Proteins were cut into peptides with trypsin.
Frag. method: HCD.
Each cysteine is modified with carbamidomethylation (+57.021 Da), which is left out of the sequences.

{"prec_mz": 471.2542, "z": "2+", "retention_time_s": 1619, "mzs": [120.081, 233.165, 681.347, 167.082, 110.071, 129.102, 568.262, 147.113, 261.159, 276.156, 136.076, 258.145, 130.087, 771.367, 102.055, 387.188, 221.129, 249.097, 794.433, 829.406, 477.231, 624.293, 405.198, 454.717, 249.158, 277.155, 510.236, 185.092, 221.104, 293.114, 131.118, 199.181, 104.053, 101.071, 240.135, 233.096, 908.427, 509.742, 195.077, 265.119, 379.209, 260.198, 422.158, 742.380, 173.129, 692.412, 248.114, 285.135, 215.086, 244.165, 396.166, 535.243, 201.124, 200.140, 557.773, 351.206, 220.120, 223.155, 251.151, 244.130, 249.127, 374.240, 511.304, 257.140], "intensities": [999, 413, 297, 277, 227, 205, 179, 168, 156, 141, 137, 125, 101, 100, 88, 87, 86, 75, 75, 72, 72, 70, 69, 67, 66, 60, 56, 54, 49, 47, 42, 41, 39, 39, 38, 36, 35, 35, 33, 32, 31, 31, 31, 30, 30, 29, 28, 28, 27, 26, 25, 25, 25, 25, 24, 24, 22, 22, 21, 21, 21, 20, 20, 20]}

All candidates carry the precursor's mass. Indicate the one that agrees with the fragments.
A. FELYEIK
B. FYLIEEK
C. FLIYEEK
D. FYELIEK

The peptide is FLIYEEK (C). Count of matched b and y ions: 3 for A, 4 for B, 7 for C and 3 for D.

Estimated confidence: secure
Peak assignments: 147.113 is y1; 276.156 is y2; 405.198 is y3; 568.262 is y4; 681.347 is y5; 794.433 is y6; 261.159 is b2; 129.102 is y1-H2O; 130.087 is y1-NH3; 258.145 is y2-H2O; 387.188 is y3-H2O; 233.165 is a2; 249.158 is int IY-CO; 265.119 is int YE-CO; 277.155 is int IY; 293.114 is int YE; 422.158 is int YEE; 535.243 is int IYEE; 102.055 is imm(E); 120.081 is imm(F); 136.076 is imm(Y)